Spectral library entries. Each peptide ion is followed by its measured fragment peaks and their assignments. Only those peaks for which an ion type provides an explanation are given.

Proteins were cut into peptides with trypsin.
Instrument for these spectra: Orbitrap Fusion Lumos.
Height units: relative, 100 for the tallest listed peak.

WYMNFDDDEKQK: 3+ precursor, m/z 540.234
136.075	100	imm Y
147.113	67	y1
159.091	97	imm W
258.145	31	y2-NH3
322.155	41	a2
647.338	21	y5
762.364	35	y6
877.391	49	y7
1024.457	30	y8
1138.503	38	y9
ID confidence: 99%

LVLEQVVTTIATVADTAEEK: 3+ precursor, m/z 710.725
173.128	22	int. VT-CO
185.165	56	a2
187.144	12	int. TI-CO
201.123	25	int. VT
213.160	44	b2
215.139	13	int. TI
243.134	14	int. LE
258.145	12	y2-H2O
276.157	14	y2
371.194	18	int. LEQ
387.190	17	y3-H2O
470.259	16	int. VLEQ
476.239	16	y4
577.284	35	y5
583.345	10	b5
682.412	32	b6
692.313	38	y6
763.347	100	y7
781.483	24	b7
862.414	43	y8
864.515	10	b8-H2O
963.464	62	y9
965.563	23	b9-H2O
983.569	10	b9
1016.486	18	y10-H2O
1034.501	52	y10
1129.576	11	y11-H2O
1331.674	14	y13-H2O
ID confidence: 99%

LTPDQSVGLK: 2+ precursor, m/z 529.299
129.102	37	y1-H2O
130.086	10	y1-NH3
147.113	22	y1
187.144	83	a2
197.129	39	b2-H2O
215.139	55	b2
317.218	9	y3
341.146	11	int. PDQ
357.214	26	int. SVGL
422.233	100	y8 2+
503.319	11	y5
631.377	24	y6
746.403	41	y7
843.454	83	y8
ID confidence: 99%